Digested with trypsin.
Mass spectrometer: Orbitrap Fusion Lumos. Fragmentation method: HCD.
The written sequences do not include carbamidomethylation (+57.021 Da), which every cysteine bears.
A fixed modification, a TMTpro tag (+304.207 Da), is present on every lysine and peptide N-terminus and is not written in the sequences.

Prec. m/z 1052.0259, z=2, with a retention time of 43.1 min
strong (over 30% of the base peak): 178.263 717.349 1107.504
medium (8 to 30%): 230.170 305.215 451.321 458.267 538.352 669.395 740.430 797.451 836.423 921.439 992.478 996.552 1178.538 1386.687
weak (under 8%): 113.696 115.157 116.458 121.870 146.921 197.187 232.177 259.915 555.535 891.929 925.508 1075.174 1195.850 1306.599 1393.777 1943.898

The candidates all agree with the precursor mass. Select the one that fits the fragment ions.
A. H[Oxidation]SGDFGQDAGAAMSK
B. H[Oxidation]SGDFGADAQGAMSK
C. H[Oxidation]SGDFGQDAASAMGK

B

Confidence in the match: 90%
Peaks accounted for:
y1	451.321
y2	538.352
y3	669.395
y4	740.430
y5	797.451
y6	925.508
y7	996.552
b1	458.267
b4	717.349
b6	921.439
b7	992.478
b8	1107.504
b9	1178.538
b10	1306.599
whole tag	305.215